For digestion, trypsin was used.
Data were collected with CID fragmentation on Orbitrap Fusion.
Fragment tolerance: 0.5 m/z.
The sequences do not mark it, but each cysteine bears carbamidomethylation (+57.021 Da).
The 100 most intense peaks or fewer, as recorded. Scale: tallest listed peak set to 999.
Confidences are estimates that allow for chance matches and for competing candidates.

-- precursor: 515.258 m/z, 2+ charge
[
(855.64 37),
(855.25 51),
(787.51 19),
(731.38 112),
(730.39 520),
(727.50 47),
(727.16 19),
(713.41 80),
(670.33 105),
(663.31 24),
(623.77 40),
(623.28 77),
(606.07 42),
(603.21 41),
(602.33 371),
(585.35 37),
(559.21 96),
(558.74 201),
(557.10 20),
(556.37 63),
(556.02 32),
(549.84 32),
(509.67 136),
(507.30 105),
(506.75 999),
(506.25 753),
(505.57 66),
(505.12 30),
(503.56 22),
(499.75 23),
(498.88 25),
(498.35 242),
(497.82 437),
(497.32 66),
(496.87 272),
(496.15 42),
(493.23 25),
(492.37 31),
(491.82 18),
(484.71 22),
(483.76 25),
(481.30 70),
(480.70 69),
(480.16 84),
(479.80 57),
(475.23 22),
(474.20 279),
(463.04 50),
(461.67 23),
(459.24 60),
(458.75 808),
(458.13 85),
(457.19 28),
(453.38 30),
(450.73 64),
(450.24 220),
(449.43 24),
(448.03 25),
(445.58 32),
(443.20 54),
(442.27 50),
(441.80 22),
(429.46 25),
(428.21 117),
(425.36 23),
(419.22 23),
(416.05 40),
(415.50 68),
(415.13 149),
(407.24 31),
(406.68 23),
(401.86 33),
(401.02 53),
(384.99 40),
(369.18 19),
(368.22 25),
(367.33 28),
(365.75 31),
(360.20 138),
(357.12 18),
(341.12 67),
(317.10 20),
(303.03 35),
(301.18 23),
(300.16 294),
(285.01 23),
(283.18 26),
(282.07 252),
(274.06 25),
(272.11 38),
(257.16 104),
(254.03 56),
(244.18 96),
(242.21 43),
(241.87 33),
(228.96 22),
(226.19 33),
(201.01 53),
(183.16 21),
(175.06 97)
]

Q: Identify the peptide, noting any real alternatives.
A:
#1 [+42.0106]-ASVQQNGQR, very strong, 99%

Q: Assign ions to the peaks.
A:
  458.75 y8++
  506.25 p-H2O++
  730.39 y6+
  602.33 y5+
  300.16 b3+
  474.20 y4+
  282.07 b3-H2O+
  415.13 y7++
  360.20 y3+
  428.21 b4+
  731.38 y6+ isotope
  670.33 b6+
  175.06 y1+
  556.37 b5+
  201.01 b2+
  603.21 y5+ isotope
  457.19 y4-NH3+
  475.23 y4+ isotope
  183.16 b2-H2O+

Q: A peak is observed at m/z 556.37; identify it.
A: For m/z 556.37, the assignment is b5+: the first 5 residues (ASVQQ), charge 1+.